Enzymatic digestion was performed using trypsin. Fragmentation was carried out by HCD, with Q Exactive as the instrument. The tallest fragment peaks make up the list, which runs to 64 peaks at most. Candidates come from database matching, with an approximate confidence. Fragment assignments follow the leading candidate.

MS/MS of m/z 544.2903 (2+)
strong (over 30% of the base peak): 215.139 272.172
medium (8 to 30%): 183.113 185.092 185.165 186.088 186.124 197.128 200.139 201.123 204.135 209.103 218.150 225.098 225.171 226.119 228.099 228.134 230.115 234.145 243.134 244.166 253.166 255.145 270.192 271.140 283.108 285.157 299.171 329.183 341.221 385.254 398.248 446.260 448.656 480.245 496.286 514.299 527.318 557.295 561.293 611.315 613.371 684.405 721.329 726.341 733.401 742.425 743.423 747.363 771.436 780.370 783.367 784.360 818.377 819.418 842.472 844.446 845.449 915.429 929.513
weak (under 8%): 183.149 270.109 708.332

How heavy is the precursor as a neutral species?
The neutral mass is 1086.566 Da, from (m/z − 1.00728) × 2.

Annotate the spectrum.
{"228.099": "b3-H2O", "230.115": "internal ASA", "255.145": "y2-NH3", "272.172": "y2", "329.183": "internal ASAV", "385.254": "y3", "496.286": "y4-H2O", "514.299": "y4", "613.371": "y5", "684.405": "y6", "771.436": "y7", "842.472": "y8", "929.513": "y9"}

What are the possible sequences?
ASSASAVELPR
How sure: 0.99

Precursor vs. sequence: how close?
theoretical_mz=544.2907; error=-0.8 ppm.

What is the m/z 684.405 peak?
You are looking at y6 at m/z 684.405, which corresponds to the last 6 residues (AVELPR), charge 1+.

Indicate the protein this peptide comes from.
Uncharacterized protein (LMXM_28_1800, E9AZZ9), residues 2206 to 2216.

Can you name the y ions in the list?
y2, y3, y4, y5, y6, y7, y8 and y9.